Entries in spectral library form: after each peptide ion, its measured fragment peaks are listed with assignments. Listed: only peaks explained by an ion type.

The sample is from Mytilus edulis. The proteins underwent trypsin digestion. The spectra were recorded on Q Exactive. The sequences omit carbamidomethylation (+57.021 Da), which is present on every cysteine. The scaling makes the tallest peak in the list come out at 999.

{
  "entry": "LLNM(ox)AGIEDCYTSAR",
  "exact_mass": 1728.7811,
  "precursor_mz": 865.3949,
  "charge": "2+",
  "mz": [136.074, 175.118, 199.179, 200.139, 219.079, 227.175, 228.133, 262.084, 333.121, 333.186, 341.216, 390.143, 417.209, 434.234, 488.256, 597.294, 757.320, 872.349, 1001.394, 1114.482, 1171.498, 1242.537, 1325.573, 1439.619],
  "int": [144, 206, 228, 44, 36, 59, 47, 200, 78, 60, 170, 40, 34, 73, 47, 61, 372, 413, 691, 176, 999, 692, 163, 184],
  "ann": ["immonium Y", "y1", "a2", "int LN-CO", "int M(ox)A", "b2", "int LN", "int NM(ox)", "int NM(ox)A", "y3", "b3", "int NM(ox)AG", "y4-NH3", "y4", "b4", "y5", "y6", "y7", "y8", "y9", "y10", "y11", "y12-CH4SO", "y13-CH4SO"]
}
Probability correct: 99%

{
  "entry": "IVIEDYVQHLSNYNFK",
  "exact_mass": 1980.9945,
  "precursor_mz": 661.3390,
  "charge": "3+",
  "mz": [147.113, 185.164, 213.160, 215.139, 243.133, 245.076, 251.102, 251.149, 276.167, 278.113, 279.096, 294.181, 358.159, 378.164, 408.139, 408.221, 507.206, 521.223, 566.778, 567.271, 571.284, 685.330, 764.362, 764.861, 772.359, 820.383, 885.434, 1005.472, 1022.504, 1132.552, 1133.534, 1150.568, 1249.617, 1527.714],
  "int": [136, 999, 440, 139, 97, 128, 97, 84, 84, 45, 111, 245, 321, 78, 124, 154, 113, 79, 81, 95, 87, 101, 46, 85, 481, 87, 520, 101, 427, 47, 174, 200, 115, 103],
  "ann": ["y1", "a2", "b2", "int IE-CO", "int IE", "int ED", "int DY-CO", "int HL", "y2-H2O", "int NY", "int DY", "y2", "int IED", "int DYV", "int EDY", "y3", "int EDYV", "int IEDY", "y9-H2O++", "y9-NH3++", "y4", "y5", "y12++", "y12++ isotope", "y6", "y13-NH3++", "y7", "y8-NH3", "y8", "y9-H2O", "y9-NH3", "y9", "y10", "y12"]
}
Probability correct: 99%

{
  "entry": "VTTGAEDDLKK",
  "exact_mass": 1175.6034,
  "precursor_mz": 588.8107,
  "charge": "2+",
  "mz": [84.045, 84.081, 86.097, 102.055, 129.102, 130.086, 147.112, 173.128, 183.112, 201.123, 258.108, 275.203, 388.293, 438.225, 488.748, 503.316, 618.341, 747.389, 818.430, 875.445, 976.490, 1077.534],
  "int": [371, 667, 769, 420, 999, 170, 292, 325, 139, 243, 85, 78, 71, 65, 92, 58, 62, 152, 94, 345, 382, 100],
  "ann": ["immonium E-H2O", "immonium K-NH3", "immonium L/I", "immonium E", "y1-H2O", "y1-NH3", "y1", "a2", "b2-H2O", "b2", "int GAE", "y2", "y3", "y8++", "y9++", "y4", "y5", "y6", "y7", "y8", "y9", "y10"]
}
Probability correct: 99%

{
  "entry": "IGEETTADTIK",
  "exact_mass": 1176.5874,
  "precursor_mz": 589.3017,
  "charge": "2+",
  "mz": [84.045, 84.081, 86.097, 102.055, 129.102, 130.086, 143.118, 147.112, 171.112, 300.155, 361.245, 476.272, 547.308, 648.357, 749.401, 878.446, 1007.484, 1046.498, 1064.508],
  "int": [256, 168, 999, 248, 242, 92, 46, 130, 161, 47, 60, 70, 111, 114, 159, 121, 56, 47, 322],
  "ann": ["immonium E-H2O", "immonium K-NH3", "immonium L/I", "immonium E", "y1-H2O", "y1-NH3", "a2", "y1", "b2", "b3", "y3", "y4", "y5", "y6", "y7", "y8", "y9", "y10-H2O", "y10"]
}
Probability correct: 99%